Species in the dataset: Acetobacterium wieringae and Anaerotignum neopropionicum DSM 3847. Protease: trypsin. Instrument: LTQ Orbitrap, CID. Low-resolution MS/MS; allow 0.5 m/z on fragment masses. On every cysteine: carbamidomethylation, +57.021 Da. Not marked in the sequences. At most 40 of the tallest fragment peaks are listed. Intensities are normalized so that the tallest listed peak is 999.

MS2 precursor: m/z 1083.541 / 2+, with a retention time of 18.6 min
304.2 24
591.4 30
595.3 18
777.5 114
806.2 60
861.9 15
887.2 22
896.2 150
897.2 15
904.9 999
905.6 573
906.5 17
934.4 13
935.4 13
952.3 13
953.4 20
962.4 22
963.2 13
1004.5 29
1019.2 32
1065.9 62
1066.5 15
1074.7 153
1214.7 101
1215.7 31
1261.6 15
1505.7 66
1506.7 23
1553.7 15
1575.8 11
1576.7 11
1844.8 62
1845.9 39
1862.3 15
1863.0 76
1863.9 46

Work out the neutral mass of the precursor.
First m/z − 1.00728, then × 2: 2165.067 Da.

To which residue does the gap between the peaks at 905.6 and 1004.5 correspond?
For a gap of 98.9, the match is valine (V), with residue mass 99.1.

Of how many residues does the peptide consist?
Peptide length = 20 residues.

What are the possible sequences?
ELDPTGPNQPIVKGEATDER (confidence 99%)

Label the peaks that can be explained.
y2 at 304.2, y5 at 591.4, b6-H2O at 595.3, y7 at 777.5, y15²⁺ at 806.2, y17-H2O²⁺ at 896.2, y17²⁺ at 904.9, y8 at 905.6, y8 M+1 at 906.5, y18²⁺ at 962.4, y9 at 1004.5, y19²⁺ at 1019.2, parent-H2O²⁺ at 1074.7, y11 at 1214.7, y11 M+1 at 1215.7, b12 at 1261.6, b18-H2O at 1844.8, b18 at 1863.0, b18 M+1 at 1863.9

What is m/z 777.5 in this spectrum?
The annotation at m/z 777.5 is y7, which stands for the last 7 residues (GEATDER), charge 1+.

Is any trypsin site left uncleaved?
1; cleavage was missed after K13.

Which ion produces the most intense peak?
For m/z 904.9, the assignment is y17²⁺: the last 17 residues (PTGPNQPIVKGEATDER), charge 2+.

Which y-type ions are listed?
y2, y5, y7, y8, y9, y11, y15, y17, y18 and y19.